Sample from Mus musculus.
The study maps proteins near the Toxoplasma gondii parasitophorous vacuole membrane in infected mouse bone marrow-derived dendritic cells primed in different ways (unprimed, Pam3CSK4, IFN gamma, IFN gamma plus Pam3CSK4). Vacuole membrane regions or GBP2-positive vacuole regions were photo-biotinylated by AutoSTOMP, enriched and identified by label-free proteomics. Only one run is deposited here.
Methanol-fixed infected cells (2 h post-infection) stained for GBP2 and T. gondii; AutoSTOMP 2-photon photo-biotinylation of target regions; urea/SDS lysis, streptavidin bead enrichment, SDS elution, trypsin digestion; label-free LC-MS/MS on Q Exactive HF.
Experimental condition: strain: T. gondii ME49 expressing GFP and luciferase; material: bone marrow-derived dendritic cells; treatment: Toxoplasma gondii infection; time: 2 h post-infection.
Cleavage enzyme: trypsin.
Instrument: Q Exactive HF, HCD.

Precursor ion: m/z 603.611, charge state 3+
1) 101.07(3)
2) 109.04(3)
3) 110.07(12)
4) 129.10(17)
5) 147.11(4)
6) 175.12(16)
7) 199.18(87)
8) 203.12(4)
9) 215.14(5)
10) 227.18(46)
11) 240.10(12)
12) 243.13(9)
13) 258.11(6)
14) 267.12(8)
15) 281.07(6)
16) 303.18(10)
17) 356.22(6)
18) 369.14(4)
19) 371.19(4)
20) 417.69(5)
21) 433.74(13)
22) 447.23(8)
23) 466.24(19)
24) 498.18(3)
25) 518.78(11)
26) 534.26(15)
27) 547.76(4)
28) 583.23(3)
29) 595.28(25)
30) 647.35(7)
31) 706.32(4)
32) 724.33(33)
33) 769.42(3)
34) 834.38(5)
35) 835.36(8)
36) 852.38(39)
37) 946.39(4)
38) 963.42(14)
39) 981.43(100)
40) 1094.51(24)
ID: M[Oxidation]FNQLHNNM[Oxidation]LSGAGSR, 90%
Modified residues: oxidation on M1 and oxidation on M9; Molecular formula: C73H117N25O25S2; Species: Mus musculus; Neutral mass: 1807.811 Da
Assignments:
1) 101.07(3) = imm(Q)
2) 109.04(3) = ?
3) 110.07(12) = imm(H)
4) 129.10(17) = ?
5) 147.11(4) = ?
6) 175.12(16) = y1
7) 199.18(87) = ?
8) 203.12(4) = ?
9) 215.14(5) = ?
10) 227.18(46) = ?
11) 240.10(12) = ?
12) 243.13(9) = ?
13) 258.11(6) = ?
14) 267.12(8) = a2
15) 281.07(6) = ?
16) 303.18(10) = ?
17) 356.22(6) = ?
18) 369.14(4) = ?
19) 371.19(4) = ?
20) 417.69(5) = ?
21) 433.74(13) = ?
22) 447.23(8) = y5
23) 466.24(19) = ?
24) 498.18(3) = ?
25) 518.78(11) = ?
26) 534.26(15) = y6
27) 547.76(4) = ?
28) 583.23(3) = ?
29) 595.28(25) = ?
30) 647.35(7) = y7
31) 706.32(4) = ?
32) 724.33(33) = ?
33) 769.42(3) = ?
34) 834.38(5) = ?
35) 835.36(8) = ?
36) 852.38(39) = ?
37) 946.39(4) = ?
38) 963.42(14) = ?
39) 981.43(100) = ?
40) 1094.51(24) = ?